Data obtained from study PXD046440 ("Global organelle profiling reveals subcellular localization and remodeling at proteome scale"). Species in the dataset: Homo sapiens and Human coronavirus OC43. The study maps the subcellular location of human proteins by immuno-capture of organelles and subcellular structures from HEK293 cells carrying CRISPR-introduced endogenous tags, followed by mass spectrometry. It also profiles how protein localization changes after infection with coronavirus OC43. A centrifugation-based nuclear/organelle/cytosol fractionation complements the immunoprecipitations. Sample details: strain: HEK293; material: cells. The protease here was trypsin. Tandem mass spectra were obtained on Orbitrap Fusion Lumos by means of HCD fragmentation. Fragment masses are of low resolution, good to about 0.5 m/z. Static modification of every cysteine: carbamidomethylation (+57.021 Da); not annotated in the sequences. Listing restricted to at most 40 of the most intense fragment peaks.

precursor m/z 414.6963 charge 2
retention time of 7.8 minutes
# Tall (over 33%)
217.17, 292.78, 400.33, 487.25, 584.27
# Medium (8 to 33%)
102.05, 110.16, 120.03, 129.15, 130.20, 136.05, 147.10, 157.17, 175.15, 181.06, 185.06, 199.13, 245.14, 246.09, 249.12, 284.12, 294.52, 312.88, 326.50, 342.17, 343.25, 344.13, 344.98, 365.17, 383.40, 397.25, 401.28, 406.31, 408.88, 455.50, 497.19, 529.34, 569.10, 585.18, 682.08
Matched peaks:
y1+	175.15
y3+	343.25
y4+	400.33
y5+	487.25
y6+	584.27
y6++	292.78
b2+	245.14
b3+	342.17
y1-H2O+	157.17
a2+	217.17
y4+ isotope	401.28
y6+ isotope	585.18
Putative peptide: DEPSGPAR
Estimated probability: 99%
Modifications: none
Molecular formula: C33H53N11O14
Calculated mass: 827.3773 Da
Mass error: +0.8 ppm
Bond coverage: 5 of 7
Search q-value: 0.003
From protein: Ral GTPase-activating protein subunit alpha-1 (RALGAPA1, Q6GYQ0)
Protein positions: 1283-1290
Organism: Homo sapiens
Precursor neutral mass: 827.378 Da
Order not shown by the fragments: D1-E2, P6-A7